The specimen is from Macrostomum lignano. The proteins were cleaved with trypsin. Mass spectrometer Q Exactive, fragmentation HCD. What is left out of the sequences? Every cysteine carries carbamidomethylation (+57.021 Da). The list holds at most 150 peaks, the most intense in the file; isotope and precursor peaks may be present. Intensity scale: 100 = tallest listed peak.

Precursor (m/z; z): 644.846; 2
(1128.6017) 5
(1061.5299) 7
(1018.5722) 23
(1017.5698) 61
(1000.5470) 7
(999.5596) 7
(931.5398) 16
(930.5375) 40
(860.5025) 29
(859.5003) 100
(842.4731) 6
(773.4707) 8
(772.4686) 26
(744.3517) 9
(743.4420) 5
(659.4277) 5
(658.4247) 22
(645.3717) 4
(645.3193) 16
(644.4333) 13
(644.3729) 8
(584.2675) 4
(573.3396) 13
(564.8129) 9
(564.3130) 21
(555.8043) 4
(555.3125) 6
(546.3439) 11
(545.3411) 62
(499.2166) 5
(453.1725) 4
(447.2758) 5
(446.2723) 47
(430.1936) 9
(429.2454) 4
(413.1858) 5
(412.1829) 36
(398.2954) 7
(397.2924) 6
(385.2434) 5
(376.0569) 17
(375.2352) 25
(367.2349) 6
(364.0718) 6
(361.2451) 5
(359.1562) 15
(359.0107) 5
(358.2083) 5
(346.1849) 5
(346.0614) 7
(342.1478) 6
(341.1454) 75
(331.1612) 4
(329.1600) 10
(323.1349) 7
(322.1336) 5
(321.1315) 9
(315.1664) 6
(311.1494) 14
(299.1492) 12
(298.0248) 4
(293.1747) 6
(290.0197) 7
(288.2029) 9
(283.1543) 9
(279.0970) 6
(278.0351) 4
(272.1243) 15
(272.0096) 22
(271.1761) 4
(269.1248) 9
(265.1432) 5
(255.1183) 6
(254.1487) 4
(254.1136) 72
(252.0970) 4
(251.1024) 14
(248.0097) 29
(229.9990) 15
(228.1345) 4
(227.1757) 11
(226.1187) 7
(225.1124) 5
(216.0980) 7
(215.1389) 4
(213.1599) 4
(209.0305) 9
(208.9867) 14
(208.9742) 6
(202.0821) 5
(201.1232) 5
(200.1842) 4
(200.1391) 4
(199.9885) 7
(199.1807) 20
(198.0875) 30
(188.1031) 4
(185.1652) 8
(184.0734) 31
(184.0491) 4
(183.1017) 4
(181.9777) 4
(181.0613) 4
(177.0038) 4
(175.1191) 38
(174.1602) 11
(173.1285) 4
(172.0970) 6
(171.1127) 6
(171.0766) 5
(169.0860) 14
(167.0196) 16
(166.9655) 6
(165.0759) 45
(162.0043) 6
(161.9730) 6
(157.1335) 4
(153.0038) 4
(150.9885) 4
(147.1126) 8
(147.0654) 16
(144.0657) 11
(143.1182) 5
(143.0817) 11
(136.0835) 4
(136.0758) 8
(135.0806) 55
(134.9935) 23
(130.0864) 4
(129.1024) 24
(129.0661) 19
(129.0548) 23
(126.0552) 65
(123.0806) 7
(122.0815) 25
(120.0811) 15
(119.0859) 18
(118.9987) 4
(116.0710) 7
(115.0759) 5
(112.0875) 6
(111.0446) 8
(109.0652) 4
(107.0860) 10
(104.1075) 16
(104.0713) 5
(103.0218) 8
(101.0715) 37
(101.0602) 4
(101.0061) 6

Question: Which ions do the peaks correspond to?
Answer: 175.1191 = y1 +R, 288.2029 = y2 +L, 375.2352 = y3 +S, 446.2723 = y4 +A, 545.3411 = y5 +V, 658.4247 = y6 +I, 772.4686 = y7 +N, 859.5003 = y8 +S, 930.5375 = y9 +A, 1017.5698 = y10 +S, 144.0657 = b1 +[Acetyl]-T, 272.1243 = b2 +Q, 359.1562 = b3 +S, 430.1936 = b4 +A, 744.3517 = b7 +SNI, 271.1761 = y2-NH3, 358.2083 = y3-NH3, 429.2454 = y4-NH3, 842.4731 = y8-NH3, 999.5596 = y10-H2O, 1000.5470 = y10-NH3, 1128.6017 = y11-NH3, 564.3130 = y11-H2O 2+, 254.1136 = b2-H2O, 341.1454 = b3-H2O, 412.1829 = b4-H2O, 499.2166 = b5-H2O, 116.0710 = a1, 331.1612 = a3, 143.1182 = VA-CO internal, 171.1127 = VA internal, 173.1285 = SL-CO internal, 184.0734 = SN-H2O internal, 185.1652 = IV-CO internal, 188.1031 = QS-CO internal, 198.0875 = QS-H2O internal, 200.1391 = NI-CO internal, 201.1232 = SL internal, 202.0821 = SN internal, 213.1599 = IV internal, 216.0980 = QS internal, 228.1345 = NI internal, 315.1664 = SNI internal, 101.0715 = Imm-Q, 112.0875 = Imm-R-NH3, 255.1183 = b2-H2O isotope, 342.1478 = b3-H2O isotope, 413.1858 = b4-H2O isotope, 447.2758 = y4 isotope, 546.3439 = y5 isotope, 564.8129 = y11-H2O 2+ isotope, 659.4277 = y6 isotope, 773.4707 = y7 isotope, 860.5025 = y8 isotope, 931.5398 = y9 isotope, 1018.5722 = y10 isotope

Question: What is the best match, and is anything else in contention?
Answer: [Acetyl]-TQSASNIVASLR
Estimated confidence: 99%